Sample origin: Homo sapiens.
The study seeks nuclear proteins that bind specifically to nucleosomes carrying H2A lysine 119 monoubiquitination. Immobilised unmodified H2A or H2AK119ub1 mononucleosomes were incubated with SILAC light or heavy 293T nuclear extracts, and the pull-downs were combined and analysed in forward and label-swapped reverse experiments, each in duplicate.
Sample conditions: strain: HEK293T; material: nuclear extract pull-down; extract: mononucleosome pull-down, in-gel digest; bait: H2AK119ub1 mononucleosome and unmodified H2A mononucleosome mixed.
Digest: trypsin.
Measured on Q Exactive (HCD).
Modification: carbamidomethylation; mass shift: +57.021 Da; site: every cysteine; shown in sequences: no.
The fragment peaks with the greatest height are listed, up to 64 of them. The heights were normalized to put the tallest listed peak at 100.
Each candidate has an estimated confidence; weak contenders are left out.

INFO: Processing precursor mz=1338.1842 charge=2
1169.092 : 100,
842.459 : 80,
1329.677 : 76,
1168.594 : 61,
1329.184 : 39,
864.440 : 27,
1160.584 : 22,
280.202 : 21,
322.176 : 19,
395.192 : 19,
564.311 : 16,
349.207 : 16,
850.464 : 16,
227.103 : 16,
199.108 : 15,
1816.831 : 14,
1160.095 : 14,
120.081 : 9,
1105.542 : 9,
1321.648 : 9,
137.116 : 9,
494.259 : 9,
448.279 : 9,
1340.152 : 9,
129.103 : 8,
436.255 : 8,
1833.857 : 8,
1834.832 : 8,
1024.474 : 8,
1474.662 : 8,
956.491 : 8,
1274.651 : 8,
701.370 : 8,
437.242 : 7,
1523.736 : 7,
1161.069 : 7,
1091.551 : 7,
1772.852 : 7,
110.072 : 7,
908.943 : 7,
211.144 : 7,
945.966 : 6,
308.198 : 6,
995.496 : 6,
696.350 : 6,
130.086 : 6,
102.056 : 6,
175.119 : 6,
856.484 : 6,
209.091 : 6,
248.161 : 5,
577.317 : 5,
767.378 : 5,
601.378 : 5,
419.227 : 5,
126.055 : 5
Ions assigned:
* 248.16 = y2
* 349.21 = y3
* 448.28 = y4
* 767.38 = y7
* 864.44 = y8
* 1091.55 = y10
* 1772.85 = y15
* 1168.59 = y20++
* 227.10 = b2
* 437.24 = b4
* 129.10 = y1-H2O
* 130.09 = y1-NH3
* 1160.10 = y20-NH3++
* 209.09 = b2-H2O
* 322.18 = b3-H2O
* 419.23 = b4-H2O
* 1105.54 = b19-H2O++
* 102.06 = a1
* 199.11 = a2
* 1329.18 = p-H2O++
* 1329.68 = p-NH3++
* 211.14 = internal-PL
* 308.20 = internal-PLP
* 436.26 = internal-PPIQ
* 564.31 = internal-PPIQQ
* 701.37 = internal-PPIQQH
* 110.07 = immonium H
* 1169.09 = y20++ M+1
Proposed sequence: EPLPPIQQHIWNMLNPPAEVTTK with a sodium ion in place of a proton (+21.982 Da) (unlocalised) [0.40]; or another sequence or form [0.60]
Neutral mass: 2674.354 Da